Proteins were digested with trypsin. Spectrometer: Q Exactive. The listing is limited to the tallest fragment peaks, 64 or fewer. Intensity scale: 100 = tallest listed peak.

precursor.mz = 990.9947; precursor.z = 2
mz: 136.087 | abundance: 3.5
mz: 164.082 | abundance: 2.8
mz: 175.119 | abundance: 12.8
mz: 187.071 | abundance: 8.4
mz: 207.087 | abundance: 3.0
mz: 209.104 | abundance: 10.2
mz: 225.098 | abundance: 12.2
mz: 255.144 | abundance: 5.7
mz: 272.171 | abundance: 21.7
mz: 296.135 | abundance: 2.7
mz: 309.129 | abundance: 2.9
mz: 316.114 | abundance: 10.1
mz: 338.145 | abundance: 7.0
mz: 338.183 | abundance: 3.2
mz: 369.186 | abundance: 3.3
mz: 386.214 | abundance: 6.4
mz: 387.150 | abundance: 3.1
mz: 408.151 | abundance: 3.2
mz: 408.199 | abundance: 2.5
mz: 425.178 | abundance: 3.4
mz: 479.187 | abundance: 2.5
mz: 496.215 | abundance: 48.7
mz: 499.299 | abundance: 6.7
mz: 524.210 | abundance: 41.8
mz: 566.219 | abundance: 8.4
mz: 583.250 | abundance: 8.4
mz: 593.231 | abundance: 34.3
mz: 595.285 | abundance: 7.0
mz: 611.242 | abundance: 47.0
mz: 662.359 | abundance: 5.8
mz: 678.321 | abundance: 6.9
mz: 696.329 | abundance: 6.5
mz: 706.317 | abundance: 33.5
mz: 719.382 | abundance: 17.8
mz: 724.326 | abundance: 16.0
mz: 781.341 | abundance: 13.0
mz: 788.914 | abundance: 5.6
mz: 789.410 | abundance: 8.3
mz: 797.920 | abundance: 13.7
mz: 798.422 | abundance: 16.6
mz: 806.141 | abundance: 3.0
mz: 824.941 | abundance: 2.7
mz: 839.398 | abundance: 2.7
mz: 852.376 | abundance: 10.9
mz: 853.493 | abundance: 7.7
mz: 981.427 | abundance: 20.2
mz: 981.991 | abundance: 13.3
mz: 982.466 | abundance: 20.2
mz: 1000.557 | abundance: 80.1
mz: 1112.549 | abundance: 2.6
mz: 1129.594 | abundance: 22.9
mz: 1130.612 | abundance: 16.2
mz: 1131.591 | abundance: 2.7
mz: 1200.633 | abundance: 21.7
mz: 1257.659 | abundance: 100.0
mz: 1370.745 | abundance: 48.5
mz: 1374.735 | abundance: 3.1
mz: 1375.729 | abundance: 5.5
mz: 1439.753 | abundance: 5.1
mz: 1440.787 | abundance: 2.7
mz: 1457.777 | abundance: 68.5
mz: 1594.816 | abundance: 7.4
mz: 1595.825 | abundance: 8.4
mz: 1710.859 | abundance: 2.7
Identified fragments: 175.12 [y1], 187.07 [b2], 207.09 [internal HS-H2O], 209.10 [internal AH], 225.10 [internal HS], 255.14 [y2-NH3], 272.17 [y2], 296.14 [internal AHS], 316.11 [b3], 338.15 [internal EAH], 338.18 [internal HSI], 369.19 [y3-NH3], 386.21 [y3], 387.15 [b4], 425.18 [internal EAHS], 496.22 [a5], 499.30 [y4], 524.21 [b5], 583.25 [a6], 593.23 [b6-H2O], 611.24 [b6], 662.36 [y5], 696.33 [a7], 706.32 [b7-H2O], 719.38 [y6], 724.33 [b7], 781.34 [b8], 788.91 [y15-H2O²⁺], 789.41 [y15-NH3²⁺], 797.92 [y15²⁺], 798.42 [y15²⁺ 13C], 852.38 [b9], 981.43 [b10], 981.99 [p-H2O²⁺], 1000.56 [y9], 1129.59 [y10], 1200.63 [y11], 1257.66 [y12], 1370.75 [y13], 1439.75 [y14-H2O], 1457.78 [y14]
Peptide matches:
- ADEAHSIGAEPLAGYLNPR | almost certain, 99%
Monoisotopic mass: 1979.9701 Da
Bonds covered: 15 of 18
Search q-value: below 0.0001
Order taken from the database: A1-D2, P11-A13